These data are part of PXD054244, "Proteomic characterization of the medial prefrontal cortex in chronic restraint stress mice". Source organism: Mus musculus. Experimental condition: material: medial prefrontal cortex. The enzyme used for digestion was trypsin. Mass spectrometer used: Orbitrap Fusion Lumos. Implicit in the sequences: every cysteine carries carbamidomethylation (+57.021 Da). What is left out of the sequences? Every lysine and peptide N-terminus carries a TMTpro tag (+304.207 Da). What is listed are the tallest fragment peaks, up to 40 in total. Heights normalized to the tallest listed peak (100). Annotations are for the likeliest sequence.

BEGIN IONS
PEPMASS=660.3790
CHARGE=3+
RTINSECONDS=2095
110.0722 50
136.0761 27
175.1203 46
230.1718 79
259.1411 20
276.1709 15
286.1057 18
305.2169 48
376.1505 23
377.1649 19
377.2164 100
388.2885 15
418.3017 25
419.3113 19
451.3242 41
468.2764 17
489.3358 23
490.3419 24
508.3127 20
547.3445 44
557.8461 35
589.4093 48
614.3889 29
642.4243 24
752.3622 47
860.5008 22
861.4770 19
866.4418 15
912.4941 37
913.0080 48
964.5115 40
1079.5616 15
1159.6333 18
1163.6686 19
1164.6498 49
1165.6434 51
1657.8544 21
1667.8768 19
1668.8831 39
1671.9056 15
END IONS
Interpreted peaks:
m/z 136.0761: imm. Y
m/z 175.1203: y(1)
m/z 259.1411: y(2)-NH3
m/z 276.1709: y(2)
m/z 305.2169: cleaved tag
m/z 376.1505: internal-PYD
m/z 377.2164: y(3)
m/z 468.2764: b(1)
m/z 508.3127: b(3)++
m/z 557.8461: b(4)++
m/z 614.3889: b(5)++
m/z 752.3622: y(6)
m/z 964.5115: y(8)
Candidates: {"YKDVLPYDTTR": "high"}
Modified residues: only the fixed ones | Theoretical neutral mass: 1978.1021 Da | Precursor mass error: +6.6 ppm | Share of listed intensity explained: 36% | Backbone bonds with an ion: 7 of 10 | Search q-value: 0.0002 | Taxon: Mus musculus | Precursor neutral mass: 1978.115 Da